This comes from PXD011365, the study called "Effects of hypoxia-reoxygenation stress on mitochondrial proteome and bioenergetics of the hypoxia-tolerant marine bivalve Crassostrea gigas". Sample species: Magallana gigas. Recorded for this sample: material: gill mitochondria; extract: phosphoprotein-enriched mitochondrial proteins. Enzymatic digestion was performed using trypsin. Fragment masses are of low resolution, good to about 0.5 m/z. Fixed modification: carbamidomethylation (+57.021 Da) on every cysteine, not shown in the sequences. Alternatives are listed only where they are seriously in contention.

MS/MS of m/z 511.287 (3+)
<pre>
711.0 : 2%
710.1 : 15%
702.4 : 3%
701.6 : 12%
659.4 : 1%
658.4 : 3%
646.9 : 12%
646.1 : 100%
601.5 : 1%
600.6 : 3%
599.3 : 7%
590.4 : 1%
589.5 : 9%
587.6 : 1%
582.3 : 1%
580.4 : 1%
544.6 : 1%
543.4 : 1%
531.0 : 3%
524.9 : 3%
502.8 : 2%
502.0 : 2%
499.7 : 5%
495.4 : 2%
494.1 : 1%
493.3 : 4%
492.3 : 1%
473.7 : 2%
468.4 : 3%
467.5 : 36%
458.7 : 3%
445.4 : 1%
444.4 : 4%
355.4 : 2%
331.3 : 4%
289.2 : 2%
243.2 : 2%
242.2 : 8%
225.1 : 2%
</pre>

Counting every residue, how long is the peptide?
13 residues in total.

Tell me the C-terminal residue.
Arginine, i.e. R.

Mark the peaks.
{"y_11 2+": 646.1, "y_8 2+": 467.5, "y_12 2+": 710.1, "y_10 2+": 589.5, "b_2": 242.2, "b_5": 599.3, "y_4": 444.4, "y_3": 331.3, "y_6": 658.4, "y_9 2+": 524.9, "y_6 13C": 659.4, "y_4 13C": 445.4}

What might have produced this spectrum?
IQLEDFKDVLGVR
How sure: 99%

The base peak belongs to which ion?
Peak m/z 646.1 -> y_11 2+: the last 11 residues (LEDFKDVLGVR), charge 2+.

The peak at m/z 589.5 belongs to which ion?
The annotation at m/z 589.5 is y_10 2+, which stands for the last 10 residues (EDFKDVLGVR), charge 2+.